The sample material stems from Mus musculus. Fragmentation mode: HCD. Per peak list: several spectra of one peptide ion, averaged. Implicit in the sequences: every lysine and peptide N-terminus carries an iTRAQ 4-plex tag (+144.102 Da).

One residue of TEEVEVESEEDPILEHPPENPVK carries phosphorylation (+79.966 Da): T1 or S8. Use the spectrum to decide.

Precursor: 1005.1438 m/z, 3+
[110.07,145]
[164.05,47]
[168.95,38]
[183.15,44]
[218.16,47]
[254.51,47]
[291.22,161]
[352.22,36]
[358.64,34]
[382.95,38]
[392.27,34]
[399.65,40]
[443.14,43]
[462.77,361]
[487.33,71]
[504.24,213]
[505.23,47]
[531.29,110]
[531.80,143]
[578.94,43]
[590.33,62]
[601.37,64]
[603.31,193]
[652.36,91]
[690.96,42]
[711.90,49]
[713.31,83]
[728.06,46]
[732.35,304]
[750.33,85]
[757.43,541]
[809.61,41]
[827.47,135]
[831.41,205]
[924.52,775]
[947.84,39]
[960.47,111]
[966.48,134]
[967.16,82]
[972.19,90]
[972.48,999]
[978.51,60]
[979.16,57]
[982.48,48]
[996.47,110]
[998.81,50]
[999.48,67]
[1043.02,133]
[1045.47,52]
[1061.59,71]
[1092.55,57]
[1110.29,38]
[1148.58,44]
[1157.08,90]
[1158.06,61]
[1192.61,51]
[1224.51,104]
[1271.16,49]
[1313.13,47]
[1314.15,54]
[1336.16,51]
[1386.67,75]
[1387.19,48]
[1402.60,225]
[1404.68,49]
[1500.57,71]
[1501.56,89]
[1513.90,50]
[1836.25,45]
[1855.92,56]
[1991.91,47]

With the modification on S8 there is a fit to b3 at 504.24, b5 at 732.35 and b6 at 831.41; with it on T1 there is not. S8 is the site: TEEVEVES(ph)EEDPILEHPPENPVK.

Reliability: 0.99
Peak identities: H immonium 110.07, a1 218.16, y1 291.22, y7^2+ 462.77, y3 487.33, b3 504.24, y8^2+ 531.29, y8^2+ 13C 531.80, internal-PILEH 590.33, y4 601.37, b4 603.31, y10^2+ 652.36, b5 732.35, y12^2+ 757.43, y6 827.47, b6 831.41, y7 924.52, b7 960.47, precursor-H3PO4^3+ 972.48, y16-H3PO4^2+ 978.51, b16-H3PO4^2+ 996.47, precursor-NH3^3+ 999.48, y17-H3PO4^2+ 1043.02, b16^2+ 1045.47, y8 1061.59, y18-H3PO4^2+ 1092.55, y19-H3PO4^2+ 1157.08, b22-H3PO4^2+ 1313.13, b11-H3PO4 1402.60, b11 1500.57, b11 13C 1501.56, b16-H3PO4 1991.91